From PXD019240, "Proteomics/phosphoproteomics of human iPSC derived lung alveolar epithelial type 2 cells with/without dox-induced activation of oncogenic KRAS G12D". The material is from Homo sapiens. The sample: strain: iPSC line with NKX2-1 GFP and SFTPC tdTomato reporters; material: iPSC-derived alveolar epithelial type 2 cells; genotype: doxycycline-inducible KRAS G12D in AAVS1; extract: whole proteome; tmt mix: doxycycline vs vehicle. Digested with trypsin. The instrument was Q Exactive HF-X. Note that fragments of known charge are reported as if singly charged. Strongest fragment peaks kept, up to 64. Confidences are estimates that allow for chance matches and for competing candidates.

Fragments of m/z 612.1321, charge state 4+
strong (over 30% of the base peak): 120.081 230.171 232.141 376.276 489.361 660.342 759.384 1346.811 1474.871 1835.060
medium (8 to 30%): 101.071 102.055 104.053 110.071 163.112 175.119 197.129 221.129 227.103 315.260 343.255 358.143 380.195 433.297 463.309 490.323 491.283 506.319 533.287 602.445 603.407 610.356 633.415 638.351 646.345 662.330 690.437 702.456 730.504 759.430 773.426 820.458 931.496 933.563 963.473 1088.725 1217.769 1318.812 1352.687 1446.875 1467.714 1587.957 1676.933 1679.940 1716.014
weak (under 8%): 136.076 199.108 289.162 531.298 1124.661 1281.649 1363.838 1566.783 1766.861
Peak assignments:
376.28 → y1
489.36 → y2
602.45 → y3
730.50 → y4
343.26 → b1
490.32 → b2
603.41 → b3
1088.73 → b5
1217.77 → b6
1346.81 → b7
1474.87 → b8
1587.96 → b9
1716.01 → b10
315.26 → a1
1318.81 → a7
1446.88 → a8
101.07 → imm Q
102.06 → imm E
120.08 → imm F
230.17 → tag ion
Hits: {"(+229.16)-LFIQK(+229.16)EEQLQQILK(+229.16)": 0.99}
Modified residues: a TMT 6/10/11-plex tag on the N-terminus, a TMT 6/10/11-plex tag on K5 and a TMT 6/10/11-plex tag on K14; Molecular formula: C105[13C]12H196N23[15N]3O29; Mass error: +0.7 ppm; Backbone bonds with an ion: 12 of 13; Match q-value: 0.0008; Source protein: CDK-activating kinase assembly factor MAT1 (MNAT1, P51948); Protein's organism: Homo sapiens; Neutral mass: 2444.499 Da; Residues whose order the peaks leave open: Q4-K5